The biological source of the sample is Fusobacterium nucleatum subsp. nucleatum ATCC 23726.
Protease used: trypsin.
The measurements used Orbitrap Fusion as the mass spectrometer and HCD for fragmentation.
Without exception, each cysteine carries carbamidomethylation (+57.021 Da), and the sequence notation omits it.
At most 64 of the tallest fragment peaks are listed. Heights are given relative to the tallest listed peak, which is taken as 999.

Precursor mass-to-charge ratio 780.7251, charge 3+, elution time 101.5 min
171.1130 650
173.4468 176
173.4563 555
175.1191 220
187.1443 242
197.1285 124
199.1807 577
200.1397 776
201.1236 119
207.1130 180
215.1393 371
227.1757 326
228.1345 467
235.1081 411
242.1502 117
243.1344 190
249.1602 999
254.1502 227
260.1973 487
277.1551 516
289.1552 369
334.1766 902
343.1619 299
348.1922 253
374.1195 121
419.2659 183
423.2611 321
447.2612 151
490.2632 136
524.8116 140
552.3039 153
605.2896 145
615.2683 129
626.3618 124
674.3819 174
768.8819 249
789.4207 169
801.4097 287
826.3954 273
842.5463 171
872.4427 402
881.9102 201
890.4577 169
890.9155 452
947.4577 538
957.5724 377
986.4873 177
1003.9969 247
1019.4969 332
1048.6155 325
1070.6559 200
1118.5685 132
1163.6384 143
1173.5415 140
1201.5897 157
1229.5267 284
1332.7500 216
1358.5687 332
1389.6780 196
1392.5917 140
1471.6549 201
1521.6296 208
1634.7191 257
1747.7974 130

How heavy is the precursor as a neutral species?
2339.153 Da. Working: subtract the proton mass 1.00728 from the m/z, then multiply by 3.

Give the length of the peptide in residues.
Residues: 19.

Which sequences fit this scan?
VAYLIEDEEDDIRNIEYIK - 0.99

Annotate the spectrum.
171.1130	b2
260.1973	y2
334.1766	b3
348.1922	int. AYL
374.1195	int. EDE
419.2659	a4
423.2611	y3
447.2612	b4
524.8116	y8++
552.3039	y4
768.8819	y12++
826.3954	y13++
881.9102	y14-H2O++
890.9155	y14++
947.4577	y15++
1003.9969	y16++
1048.6155	y8
1163.6384	y9

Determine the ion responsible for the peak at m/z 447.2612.
Peak m/z 447.2612 -> b4: the first 4 residues (VAYL), charge 1+.

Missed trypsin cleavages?
The count is 1, after R13.

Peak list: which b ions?
b2, b3 and b4.

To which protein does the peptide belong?
Cupin domain protein (HMPREF0397_1785, D5RF00), residues 58 to 76.